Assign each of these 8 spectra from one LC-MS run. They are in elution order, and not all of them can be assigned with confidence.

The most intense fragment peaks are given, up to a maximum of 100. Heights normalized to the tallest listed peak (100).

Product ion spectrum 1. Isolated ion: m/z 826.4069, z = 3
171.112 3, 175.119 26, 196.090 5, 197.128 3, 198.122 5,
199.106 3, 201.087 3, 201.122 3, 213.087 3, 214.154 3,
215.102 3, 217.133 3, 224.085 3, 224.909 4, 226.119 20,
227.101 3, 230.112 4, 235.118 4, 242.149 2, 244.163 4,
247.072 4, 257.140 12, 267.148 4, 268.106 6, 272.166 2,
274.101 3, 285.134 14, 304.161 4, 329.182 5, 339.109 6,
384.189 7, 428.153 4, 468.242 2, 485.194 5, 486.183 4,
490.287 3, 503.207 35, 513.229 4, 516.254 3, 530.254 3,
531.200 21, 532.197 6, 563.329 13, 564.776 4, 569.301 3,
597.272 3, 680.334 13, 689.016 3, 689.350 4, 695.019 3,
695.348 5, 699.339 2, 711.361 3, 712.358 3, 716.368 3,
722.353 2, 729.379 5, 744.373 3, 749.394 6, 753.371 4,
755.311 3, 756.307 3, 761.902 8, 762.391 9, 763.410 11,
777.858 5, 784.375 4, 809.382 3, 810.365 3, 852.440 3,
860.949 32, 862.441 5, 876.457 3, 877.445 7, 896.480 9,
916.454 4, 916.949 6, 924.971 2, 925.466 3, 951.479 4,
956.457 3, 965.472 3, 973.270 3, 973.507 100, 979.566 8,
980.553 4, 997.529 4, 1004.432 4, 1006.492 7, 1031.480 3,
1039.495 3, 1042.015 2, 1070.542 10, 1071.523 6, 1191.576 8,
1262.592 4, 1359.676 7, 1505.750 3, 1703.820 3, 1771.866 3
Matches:
  MDFHPQPTPGAARPWAFPAPER selected as M+1 [99%]
Modifications: none; Intensity explained: 48%; Backbone bonds with an ion: 12 of 21
Identified fragments: 973.507 y8 | 503.207 a4 | 860.949 y16(2+) | 175.119 y1 | 531.200 b4 | 226.119 PGA internal | 1070.542 y9 | 761.902 y14(2+) | 384.189 y3-NH3 | 916.949 y17-NH3(2+) M+1 | 695.348 y19(3+) M+1 | 247.072 b2 | 916.454 y17-NH3(2+) | 753.371 y14-NH3(2+) | 304.161 y2 | 756.307 b6 | 852.440 y16-NH3(2+) | 925.466 y17(2+) M+1 | 716.368 y6 | 1505.750 y14-NH3 | 695.019 y19(3+) | 569.301 y5 | 956.457 y8-NH3 | 699.339 y6-NH3 | 1042.015 y19(2+) | 924.971 y17(2+)

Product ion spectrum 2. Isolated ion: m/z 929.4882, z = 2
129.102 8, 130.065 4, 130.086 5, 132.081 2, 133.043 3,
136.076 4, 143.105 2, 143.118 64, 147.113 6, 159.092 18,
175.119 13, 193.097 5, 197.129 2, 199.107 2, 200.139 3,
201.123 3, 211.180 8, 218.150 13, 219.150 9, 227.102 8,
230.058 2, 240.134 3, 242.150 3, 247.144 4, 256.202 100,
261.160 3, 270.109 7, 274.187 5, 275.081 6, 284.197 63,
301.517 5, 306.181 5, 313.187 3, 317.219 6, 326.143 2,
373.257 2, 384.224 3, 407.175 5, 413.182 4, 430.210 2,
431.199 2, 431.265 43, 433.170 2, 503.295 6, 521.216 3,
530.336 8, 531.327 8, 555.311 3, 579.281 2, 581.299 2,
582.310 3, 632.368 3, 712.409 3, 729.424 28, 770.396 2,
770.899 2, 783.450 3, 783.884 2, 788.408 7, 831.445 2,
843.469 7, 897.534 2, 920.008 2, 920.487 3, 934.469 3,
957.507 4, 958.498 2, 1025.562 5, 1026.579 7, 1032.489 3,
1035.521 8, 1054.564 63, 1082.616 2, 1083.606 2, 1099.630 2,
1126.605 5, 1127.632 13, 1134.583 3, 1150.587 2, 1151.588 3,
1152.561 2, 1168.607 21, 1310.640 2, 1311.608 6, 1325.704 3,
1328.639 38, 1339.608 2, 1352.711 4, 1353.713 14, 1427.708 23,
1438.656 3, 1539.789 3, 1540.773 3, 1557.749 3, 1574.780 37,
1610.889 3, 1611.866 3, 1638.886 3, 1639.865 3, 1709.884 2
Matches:
  [Carbamidomethyl]-LIFVC[Carbamidomethyl]NPNNPTGTVVR [70%]
  something else [30%]
Identified fragments: 256.202 a2 | 143.118 a1 | 1054.564 y10 | 284.197 b2 | 431.265 b3 | 1328.639 y12 | 1574.780 y14 | 729.424 y7 | 1427.708 y13 | 1168.607 y11 | 175.119 y1 | 219.150 FV-CO internal | 530.336 b4 | 531.327 y5 | 843.469 y8 | 275.081 C[Carbamidomethyl]N internal | 1311.608 y12-NH3 | 407.175 FVC[Carbamidomethyl] internal | 274.187 y2 | 957.507 y9 | 247.144 FV internal | 1151.588 y11-NH3 | 521.216 FVC[Carbamidomethyl]N internal | 920.487 precursor-H2O(2+) | 201.123 TV internal | 261.160 IF internal | 133.043 C(cam) immonium | 1557.749 y14-NH3 | 555.311 PTGTVV internal | 632.368 y6 | 199.107 PT internal | 326.143 NPN internal | 373.257 y3 | 1150.587 y11-H2O

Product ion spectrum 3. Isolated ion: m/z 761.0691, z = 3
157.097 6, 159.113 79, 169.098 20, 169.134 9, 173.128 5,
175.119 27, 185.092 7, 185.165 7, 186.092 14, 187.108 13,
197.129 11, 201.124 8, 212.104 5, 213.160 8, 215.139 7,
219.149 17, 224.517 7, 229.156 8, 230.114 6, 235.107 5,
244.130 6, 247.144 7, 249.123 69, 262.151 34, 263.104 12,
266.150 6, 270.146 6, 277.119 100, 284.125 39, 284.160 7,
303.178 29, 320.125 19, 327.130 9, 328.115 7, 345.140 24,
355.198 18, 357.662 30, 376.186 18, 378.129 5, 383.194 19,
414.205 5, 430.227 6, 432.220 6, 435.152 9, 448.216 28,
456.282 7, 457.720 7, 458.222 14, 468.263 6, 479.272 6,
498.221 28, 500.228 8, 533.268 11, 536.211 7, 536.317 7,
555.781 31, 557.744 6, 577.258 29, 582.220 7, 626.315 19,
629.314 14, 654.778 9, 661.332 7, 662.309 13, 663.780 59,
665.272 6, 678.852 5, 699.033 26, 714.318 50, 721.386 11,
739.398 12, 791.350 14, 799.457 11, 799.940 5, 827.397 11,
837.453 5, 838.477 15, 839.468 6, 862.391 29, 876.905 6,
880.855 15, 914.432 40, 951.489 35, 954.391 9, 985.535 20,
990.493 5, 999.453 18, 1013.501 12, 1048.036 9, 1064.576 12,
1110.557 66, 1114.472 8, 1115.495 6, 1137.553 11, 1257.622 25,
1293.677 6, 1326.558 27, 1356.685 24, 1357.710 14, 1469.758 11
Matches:
  SVPADVDKIVFPVSIHEGESR [99%]
Modifications: none; Error: +4.6 ppm; Intensity explained: 45%; Backbone bonds with an ion: 14 of 20; Termini: one end was not made by the enzyme
Identified fragments: 159.113 a2 | 1110.557 y10 | 714.318 y6 | 914.432 y8 | 284.125 PAD internal | 262.151 y2 | 555.781 y10(2+) | 357.662 y6(2+) | 577.258 y5 | 448.216 y4 | 498.221 PADVD internal | 175.119 y1 | 699.033 y19(3+) | 1257.622 y11 | 1356.685 y12 | 169.098 b2-H2O | 626.315 PADVDK internal | 383.194 VPAD internal | 355.198 b4 | 458.222 DVDK internal | 629.314 y11(2+) | 187.108 b2 | 1013.501 y9 | 827.397 y7 | 1048.036 y19(2+) | 457.720 y8(2+) | 284.160 b3 | 456.282 VDKI internal | 266.150 b3-H2O | 414.205 y7(2+) | 678.852 y12(2+)

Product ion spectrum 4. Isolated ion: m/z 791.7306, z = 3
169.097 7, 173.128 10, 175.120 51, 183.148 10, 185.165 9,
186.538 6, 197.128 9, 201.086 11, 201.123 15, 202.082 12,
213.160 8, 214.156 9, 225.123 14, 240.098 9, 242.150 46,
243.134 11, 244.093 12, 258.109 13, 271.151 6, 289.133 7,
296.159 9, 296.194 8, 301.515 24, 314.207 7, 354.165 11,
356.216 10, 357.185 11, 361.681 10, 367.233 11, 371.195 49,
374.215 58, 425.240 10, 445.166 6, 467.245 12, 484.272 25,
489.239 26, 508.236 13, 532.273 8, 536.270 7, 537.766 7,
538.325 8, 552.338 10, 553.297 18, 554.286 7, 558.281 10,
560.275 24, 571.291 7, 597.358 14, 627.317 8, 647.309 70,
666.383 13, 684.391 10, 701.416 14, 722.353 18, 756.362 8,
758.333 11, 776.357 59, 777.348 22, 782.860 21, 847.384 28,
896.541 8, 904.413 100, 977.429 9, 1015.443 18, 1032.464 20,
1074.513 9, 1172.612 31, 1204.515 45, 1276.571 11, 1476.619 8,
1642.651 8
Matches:
  LQELLSLVNSAGDQGAESADAQR selected as M+1 [99%]
Modifications: none; Intensity explained: 70%; Backbone bonds with an ion: 16 of 22
Identified fragments: 904.413 y9 | 647.309 y6 | 776.357 y7 | 374.215 y3 | 175.120 y1 | 371.195 b3 | 242.150 b2 | 1204.515 y12 | 847.384 y8 | 489.239 y4 | 484.272 b4 | 560.275 y5 | 1032.464 y10 | 1015.443 y10-NH3 | 201.123 LS internal | 225.123 b2-NH3 | 597.358 b5 | 258.109 QE internal | 666.383 b6-H2O | 202.082 NS internal | 467.245 b4-NH3 | 244.093 DQ internal | 357.185 y3-NH3 | 354.165 b3-NH3 | 243.134 EL internal | 201.086 AE internal | 758.333 y7-H2O | 173.128 LS-CO internal | 684.391 b6 | 356.216 ELL internal | 214.156 a2 | 185.165 LV-CO internal | 240.098 QE-H2O internal | 1476.619 y15 | 213.160 LV internal | 296.194 LLS-H2O internal | 896.541 b8 | 314.207 LLS internal

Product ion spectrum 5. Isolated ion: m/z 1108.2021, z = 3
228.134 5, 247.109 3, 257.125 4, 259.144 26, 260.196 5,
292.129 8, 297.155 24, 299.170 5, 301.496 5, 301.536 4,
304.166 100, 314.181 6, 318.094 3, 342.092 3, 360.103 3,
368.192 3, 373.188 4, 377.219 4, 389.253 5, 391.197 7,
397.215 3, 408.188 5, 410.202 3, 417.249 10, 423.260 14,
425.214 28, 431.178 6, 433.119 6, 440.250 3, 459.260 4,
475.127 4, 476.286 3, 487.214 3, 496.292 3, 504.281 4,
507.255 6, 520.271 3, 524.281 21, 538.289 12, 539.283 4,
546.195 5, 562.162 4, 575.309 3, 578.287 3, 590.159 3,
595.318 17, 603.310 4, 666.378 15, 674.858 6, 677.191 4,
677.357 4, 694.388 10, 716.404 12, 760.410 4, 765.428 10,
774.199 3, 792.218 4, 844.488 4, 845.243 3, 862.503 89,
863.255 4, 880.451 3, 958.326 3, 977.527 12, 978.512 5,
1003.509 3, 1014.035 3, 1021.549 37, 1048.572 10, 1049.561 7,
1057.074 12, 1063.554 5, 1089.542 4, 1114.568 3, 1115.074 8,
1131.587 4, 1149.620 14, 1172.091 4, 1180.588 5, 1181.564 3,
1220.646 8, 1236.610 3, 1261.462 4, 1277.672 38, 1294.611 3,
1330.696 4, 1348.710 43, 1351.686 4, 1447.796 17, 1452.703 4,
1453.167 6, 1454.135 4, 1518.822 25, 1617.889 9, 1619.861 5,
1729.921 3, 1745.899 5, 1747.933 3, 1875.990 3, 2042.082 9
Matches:
  GFVLSDDDEDDAPAQQVAVAGATADPVKDYLK selected as M+2 [99%]
Modifications: none; Intensity explained: 73%; Backbone bonds with an ion: 22 of 31
Identified fragments: 304.166 b3 | 862.503 y7 | 1348.710 y13 | 1277.672 y12 | 1021.549 y20(2+) | 425.214 PAQQ internal | 1518.822 y15 | 297.155 PAQ internal | 524.281 PAQQV internal | 1447.796 y14 | 595.318 PAQQVA internal | 666.378 y5 | 423.260 y3 | 1149.620 y10 | 977.527 y8 | 1057.074 y21(2+) | 538.289 y4 | 417.249 b4 | 1048.572 y9 | 1617.889 y16 | 2042.082 y20 | 1220.646 y11 | 1115.074 y22(2+) M+1 | 431.178 LSDD internal | 433.119 SDDD internal | 674.858 y13(2+) | 228.134 QV internal | 299.170 QVA internal | 389.253 a4 | 260.196 y2 | 475.127 DDDE internal | 603.310 PVKDY internal | 844.488 y7-H2O | 1172.091 y23(2+) | 504.281 b5 | 257.125 QQ internal | 1261.462 b12-H2O | 1131.587 y10-H2O | 1330.696 y13-H2O | 476.286 a5 | 520.271 y4-H2O | 1114.568 y22(2+) | 368.192 APAQ internal | 575.309 y10(2+) | 1236.610 y24(2+) | 342.092 DDE-H2O internal | 318.094 SDD internal | 360.103 DDE internal | 440.250 DPVK internal

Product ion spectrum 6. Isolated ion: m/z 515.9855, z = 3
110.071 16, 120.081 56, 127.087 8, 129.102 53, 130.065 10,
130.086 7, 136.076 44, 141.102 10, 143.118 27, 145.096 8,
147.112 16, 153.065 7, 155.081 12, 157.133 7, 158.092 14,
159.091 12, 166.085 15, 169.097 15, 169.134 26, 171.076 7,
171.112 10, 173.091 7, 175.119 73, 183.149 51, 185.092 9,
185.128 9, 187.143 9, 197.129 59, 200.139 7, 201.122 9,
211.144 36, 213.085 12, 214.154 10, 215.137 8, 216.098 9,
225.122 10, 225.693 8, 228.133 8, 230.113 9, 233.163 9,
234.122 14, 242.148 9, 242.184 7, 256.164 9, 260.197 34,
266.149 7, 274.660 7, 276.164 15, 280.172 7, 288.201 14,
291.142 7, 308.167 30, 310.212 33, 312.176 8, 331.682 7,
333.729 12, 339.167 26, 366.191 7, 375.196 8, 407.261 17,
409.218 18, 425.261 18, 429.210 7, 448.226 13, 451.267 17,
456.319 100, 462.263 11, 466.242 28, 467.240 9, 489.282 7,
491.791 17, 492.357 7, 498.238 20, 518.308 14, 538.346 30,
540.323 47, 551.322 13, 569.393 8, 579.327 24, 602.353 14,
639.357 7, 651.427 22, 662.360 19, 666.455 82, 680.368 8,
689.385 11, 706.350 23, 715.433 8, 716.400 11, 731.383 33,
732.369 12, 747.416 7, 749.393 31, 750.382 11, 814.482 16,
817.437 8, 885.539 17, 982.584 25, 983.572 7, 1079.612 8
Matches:
  [Carbamidomethyl]-LHTGITSIPLPVLK [80%]
  LH[Carbamidomethyl]TGITSIPLPVLK [10%]
Positional isomers that this scan does not fully resolve.
Identified fragments (best match): 456.319 y4 | 666.455 y6 | 129.102 y1-H2O | 260.197 y2 | 310.212 LPV internal | 749.393 b7-H2O | 308.167 b2 | 466.242 b4 | 143.118 a1 | 579.327 b5 | 662.360 b6-H2O | 409.218 b3 | 407.261 PLPV internal | 110.071 H immonium | 147.112 y1 | 448.226 b4-H2O | 333.729 y6(2+) | 171.112 b1 | 375.196 b7-H2O(2+) | 680.368 b6 | 569.393 y5 | 242.184 y2-H2O | 280.172 a2 | 489.282 b9(2+) | 331.682 b6-H2O(2+) | 130.086 y1-NH3

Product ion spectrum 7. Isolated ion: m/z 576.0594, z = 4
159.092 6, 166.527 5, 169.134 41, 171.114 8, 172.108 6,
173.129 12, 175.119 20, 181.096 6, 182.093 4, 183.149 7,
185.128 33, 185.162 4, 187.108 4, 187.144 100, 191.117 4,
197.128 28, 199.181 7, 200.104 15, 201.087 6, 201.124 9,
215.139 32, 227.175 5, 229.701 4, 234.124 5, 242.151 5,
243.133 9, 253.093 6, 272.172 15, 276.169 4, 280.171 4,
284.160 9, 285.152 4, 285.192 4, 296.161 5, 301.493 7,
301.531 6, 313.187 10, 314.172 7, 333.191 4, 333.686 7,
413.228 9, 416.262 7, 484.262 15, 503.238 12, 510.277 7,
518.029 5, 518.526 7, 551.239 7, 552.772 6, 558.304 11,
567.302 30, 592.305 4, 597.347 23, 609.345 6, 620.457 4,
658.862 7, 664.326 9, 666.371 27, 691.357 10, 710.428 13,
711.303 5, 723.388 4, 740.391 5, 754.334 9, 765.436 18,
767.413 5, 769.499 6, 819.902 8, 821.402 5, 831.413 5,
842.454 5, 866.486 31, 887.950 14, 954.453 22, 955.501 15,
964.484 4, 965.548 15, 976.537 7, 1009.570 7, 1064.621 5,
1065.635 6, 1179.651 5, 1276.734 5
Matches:
  TLQALLESEHDVVTVVTH[Carbamidomethyl]PR [70%]
  something else [30%]
Identified fragments: 187.144 a2 | 185.128 AL internal | 215.139 b2 | 866.486 y7 | 567.302 y4 | 197.128 b2-H2O | 666.371 y5 | 175.119 y1 | 765.436 y6 | 965.548 y8 | 272.172 y2 | 200.104 QA internal | 887.950 y15(2+) | 173.129 VT-CO internal | 313.187 LQA internal | 243.133 LE internal | 201.124 VT internal | 314.172 DVV internal | 658.862 y11(2+) | 199.181 LL-CO internal | 333.686 y5(2+) | 253.093 HD internal | 172.108 QA-CO internal | 227.175 LL internal | 831.413 y14(2+) | 1179.651 y10 | 242.151 LQ internal | 1064.621 y9 | 592.305 y15(3+) | 723.388 y12(2+)

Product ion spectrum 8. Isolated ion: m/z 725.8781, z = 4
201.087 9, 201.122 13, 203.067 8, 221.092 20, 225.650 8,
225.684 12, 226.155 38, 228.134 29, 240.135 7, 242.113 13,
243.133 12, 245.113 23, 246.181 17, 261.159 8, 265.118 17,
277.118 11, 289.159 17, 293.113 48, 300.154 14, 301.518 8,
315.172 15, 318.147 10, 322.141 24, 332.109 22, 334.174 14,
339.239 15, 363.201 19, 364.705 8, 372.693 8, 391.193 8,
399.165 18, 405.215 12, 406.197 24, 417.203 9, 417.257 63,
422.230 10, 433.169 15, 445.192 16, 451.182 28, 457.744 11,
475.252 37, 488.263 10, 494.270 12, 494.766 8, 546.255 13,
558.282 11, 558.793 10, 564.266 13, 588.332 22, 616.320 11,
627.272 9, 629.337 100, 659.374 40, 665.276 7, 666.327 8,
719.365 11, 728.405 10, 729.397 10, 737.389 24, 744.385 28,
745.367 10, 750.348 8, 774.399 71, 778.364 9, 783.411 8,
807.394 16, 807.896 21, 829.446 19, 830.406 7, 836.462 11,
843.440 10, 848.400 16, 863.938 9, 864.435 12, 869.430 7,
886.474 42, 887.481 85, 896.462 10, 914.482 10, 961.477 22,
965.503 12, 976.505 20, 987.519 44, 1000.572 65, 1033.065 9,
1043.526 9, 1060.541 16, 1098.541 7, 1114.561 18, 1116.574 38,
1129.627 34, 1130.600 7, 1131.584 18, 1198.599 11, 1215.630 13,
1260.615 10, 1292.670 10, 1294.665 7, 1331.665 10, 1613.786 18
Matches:
  AVGYLSDELPKLPWDVETGTVPDKGGR selected as M+1 [99%]
Modifications: none; Intensity explained: 41%; Backbone bonds with an ion: 16 of 26
Identified fragments: 629.337 y6 | 887.481 y9 M+1 | 417.257 y4 | 987.519 y10 | 886.474 y9 | 1116.574 y11 | 228.134 b3 | 332.109 SDE internal | 807.896 y15(2+) M+1 | 976.505 y18(2+) | 829.446 y8 | 363.201 a4 | 1613.786 y15 | 399.165 PWD internal | 289.159 y3 | 807.394 y15(2+) | 445.192 LSDE internal | 315.172 y6(2+) | 339.239 LPK internal | 334.174 GYL internal | 1215.630 y12 | 864.435 y16(2+) M+1 | 494.270 y10(2+) | 1198.599 y22(2+) | 558.793 y11(2+) | 728.405 y7 | 1033.065 y19(2+) | 627.272 PWDVE internal | 863.938 y16(2+) | 750.348 y14-NH3(2+) | 391.193 b4 | 364.705 y7(2+) | 1098.541 y11-H2O

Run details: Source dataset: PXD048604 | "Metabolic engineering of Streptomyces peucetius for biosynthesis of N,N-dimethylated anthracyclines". Organism(s): Streptomyces peucetius subsp. caesius. For digestion, trypsin was used. Spectra from Q Exactive HF, fragmentation method HCD.